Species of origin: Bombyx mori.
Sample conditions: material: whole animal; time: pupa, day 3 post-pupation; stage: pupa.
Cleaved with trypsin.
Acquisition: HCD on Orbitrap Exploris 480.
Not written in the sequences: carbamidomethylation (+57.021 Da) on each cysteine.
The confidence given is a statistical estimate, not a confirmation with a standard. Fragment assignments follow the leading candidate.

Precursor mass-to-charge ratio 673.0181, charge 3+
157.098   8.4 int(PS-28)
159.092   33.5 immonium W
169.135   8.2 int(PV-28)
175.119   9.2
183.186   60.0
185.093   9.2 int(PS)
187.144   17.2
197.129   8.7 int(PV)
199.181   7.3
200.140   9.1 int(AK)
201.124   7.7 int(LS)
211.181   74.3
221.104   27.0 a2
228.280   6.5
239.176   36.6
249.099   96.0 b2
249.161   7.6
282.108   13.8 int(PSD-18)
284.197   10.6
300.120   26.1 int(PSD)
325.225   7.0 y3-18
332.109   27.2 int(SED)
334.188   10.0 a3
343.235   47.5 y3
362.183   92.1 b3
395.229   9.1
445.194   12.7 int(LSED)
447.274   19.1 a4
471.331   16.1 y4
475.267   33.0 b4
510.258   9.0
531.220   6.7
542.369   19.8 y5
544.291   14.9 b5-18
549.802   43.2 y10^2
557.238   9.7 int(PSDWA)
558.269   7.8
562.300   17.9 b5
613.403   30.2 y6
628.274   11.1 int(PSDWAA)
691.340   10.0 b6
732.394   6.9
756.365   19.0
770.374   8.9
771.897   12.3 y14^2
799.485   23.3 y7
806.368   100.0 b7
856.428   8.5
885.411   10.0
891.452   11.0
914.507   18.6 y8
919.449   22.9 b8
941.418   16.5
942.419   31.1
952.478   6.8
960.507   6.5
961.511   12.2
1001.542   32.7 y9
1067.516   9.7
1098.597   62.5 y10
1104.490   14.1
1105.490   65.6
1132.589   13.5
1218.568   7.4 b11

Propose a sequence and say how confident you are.
1. [-17.0265]-QHLLSEDLPSDWAAKPVK (almost certain, 99%)

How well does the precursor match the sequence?
Calculation gives m/z 673.0178, hence an error of +0.4 ppm.

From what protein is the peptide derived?
protein disulfide-isomerase (A0A8R2R5B0), residues 55 to 72.

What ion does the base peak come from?
The identity of the m/z 806.368 peak is b7: the first 7 residues (QHLLSED), charge 1+.

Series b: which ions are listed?
b2, b3, b4, b5, b6, b7, b8 and b11.